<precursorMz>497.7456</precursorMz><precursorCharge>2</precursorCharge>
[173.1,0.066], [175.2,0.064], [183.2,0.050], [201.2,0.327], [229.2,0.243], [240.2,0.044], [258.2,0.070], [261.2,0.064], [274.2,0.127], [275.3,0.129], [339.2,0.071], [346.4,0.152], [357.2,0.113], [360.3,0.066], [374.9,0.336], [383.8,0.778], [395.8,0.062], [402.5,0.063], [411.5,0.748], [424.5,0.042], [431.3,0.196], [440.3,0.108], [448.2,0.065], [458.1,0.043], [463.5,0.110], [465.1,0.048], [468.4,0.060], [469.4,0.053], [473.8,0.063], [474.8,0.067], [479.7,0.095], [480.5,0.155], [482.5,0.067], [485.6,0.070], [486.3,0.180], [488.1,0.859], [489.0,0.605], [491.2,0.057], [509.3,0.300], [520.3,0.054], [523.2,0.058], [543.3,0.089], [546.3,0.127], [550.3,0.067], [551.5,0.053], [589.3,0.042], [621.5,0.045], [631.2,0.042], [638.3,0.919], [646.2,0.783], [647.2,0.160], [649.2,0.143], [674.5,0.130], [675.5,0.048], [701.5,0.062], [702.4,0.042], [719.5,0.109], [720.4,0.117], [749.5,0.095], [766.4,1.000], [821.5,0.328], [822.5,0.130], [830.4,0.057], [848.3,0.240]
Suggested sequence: DLQEYAQK (99%)
Molecular formula: C43H67N11O16
Calculated mass: 993.4767 Da
Share of listed intensity explained: 44%
Order taken from the database: none
Fragment assignments: y(2) (275.3), y(3) (346.4), y(4) (509.3), y(5) (638.3), y(6) (766.4), y(6)^2+ (383.8), y(7)^2+ (440.3), b(2) (229.2), b(3) (357.2), b(4) (486.3), b(5) (649.2), b(6) (720.4), b(7) (848.3), y(2)-NH3 (258.2), y(7)-H2O^2+ (431.3), b(3)-H2O (339.2), b(7)-H2O (830.4), a(2) (201.2)

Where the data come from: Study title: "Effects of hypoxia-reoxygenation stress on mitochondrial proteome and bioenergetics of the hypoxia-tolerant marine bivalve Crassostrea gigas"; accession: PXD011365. Species: Magallana gigas. Gill mitochondria isolated; total proteins separated by 1D PAGE and in-gel trypsin digested (LTQ Orbitrap Classic), or phosphoproteins enriched with Pro-Q Diamond, short 1D PAGE cleanup, in-gel digestion, StageTips; C18 nanoLC, data-dependent CID MS/MS on LTQ Orbitrap Velos. Recorded for this sample: material: gill mitochondria. The proteins had been digested by trypsin. The experiment used CID for fragmentation. Expect fragment mass errors of up to 0.5 m/z.